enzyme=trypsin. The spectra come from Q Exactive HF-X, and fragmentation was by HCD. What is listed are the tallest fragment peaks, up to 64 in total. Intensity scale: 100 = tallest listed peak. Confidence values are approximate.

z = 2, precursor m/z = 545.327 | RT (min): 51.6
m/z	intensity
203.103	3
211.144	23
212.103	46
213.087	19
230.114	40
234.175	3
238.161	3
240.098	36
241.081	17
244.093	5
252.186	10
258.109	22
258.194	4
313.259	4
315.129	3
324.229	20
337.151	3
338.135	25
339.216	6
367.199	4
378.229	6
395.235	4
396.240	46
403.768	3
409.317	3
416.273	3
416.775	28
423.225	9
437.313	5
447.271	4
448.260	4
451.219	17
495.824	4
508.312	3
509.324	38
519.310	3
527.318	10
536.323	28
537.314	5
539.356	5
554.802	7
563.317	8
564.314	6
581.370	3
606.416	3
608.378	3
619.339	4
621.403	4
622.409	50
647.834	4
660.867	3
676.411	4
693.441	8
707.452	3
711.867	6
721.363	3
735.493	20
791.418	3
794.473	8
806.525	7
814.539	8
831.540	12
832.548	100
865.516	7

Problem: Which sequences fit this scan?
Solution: QEPLLIGSTK(+4.03)
Certainty: 99%

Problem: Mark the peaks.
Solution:
| m/z | ion |
|---|---|
| 211.14 | int PL |
| 230.11 | a2 |
| 234.18 | y2-H2O |
| 240.10 | b2-H2O |
| 241.08 | b2-NH3 |
| 252.19 | y2 |
| 258.11 | b2 |
| 324.23 | int PLL |
| 337.15 | b3-H2O |
| 338.14 | b3-NH3 |
| 339.22 | y3 |
| 378.23 | y4-H2O |
| 396.24 | y4 |
| 416.78 | y8 2+ |
| 437.31 | int PLLI |
| 451.22 | b4-NH3 |
| 509.32 | y5 |
| 536.32 | precursor-H2O 2+ |
| 563.32 | b5-H2O |
| 581.37 | int PLLIGS |
| 622.41 | y6 |
| 676.41 | b6-H2O |
| 735.49 | y7 |
| 814.54 | y8-H2O |
| 832.55 | y8 |

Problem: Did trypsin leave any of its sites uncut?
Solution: No site was missed.

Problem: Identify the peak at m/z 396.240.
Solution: The peak at m/z 396.240 comes from y4, that is, the last 4 residues (GSTK), charge 1+.